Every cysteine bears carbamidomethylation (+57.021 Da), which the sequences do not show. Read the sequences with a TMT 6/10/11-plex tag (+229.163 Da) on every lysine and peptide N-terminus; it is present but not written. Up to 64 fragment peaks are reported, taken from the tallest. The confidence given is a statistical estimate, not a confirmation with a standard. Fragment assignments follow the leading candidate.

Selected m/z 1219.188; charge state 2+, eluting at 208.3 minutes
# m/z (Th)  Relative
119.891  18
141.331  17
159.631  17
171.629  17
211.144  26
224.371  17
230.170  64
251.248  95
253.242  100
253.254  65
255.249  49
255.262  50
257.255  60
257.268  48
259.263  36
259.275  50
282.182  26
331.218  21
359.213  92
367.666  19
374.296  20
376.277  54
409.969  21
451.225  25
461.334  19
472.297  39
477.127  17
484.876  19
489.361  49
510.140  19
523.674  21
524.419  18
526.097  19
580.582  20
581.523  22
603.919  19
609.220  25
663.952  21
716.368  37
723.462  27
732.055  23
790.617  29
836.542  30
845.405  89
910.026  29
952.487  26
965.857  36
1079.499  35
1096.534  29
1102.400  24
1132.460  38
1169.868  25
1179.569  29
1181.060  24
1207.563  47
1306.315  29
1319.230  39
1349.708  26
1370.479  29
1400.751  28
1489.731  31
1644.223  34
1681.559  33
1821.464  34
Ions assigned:
359.213	b1
845.405	b5
230.170	whole tag
376.277	y1
489.361	y2
1207.563	b8
472.297	b2
716.368	b4
1079.499	b7
836.542	y5
910.026	y14-H2O^2+
1179.569	a8
723.462	y4
282.182	int(PLA)
331.218	a1
Candidate: EIEDEFSQLPLAIAYLK (confident, 99%)
Modified residues: only the fixed ones; Calculated monoisotopic mass: 2436.3558 Da; Cleavages seen: 10 of 16; Protein match: Mitochondrial import inner membrane translocase subunit TIM50 (MGAL_10B025236, A0A8B6BG61); Position in protein: 141-157; Precursor neutral mass: 2436.361 Da; Order not fixed by the main ion series: E3-D4, F6-S7, L9-A12, A14-Y15

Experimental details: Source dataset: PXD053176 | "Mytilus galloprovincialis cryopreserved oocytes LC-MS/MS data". Sample species: Mytilus galloprovincialis. Sample details: material: oocytes; multiplexed conditions: seawater control, DMSO 1.5 M, ethylene glycol 1.5 M, each cryoprotectant with flash freezing or monitored slow freezing; fraction: 5. The peptides come from proteins digested with trypsin. Spectra were acquired on LTQ Orbitrap Elite.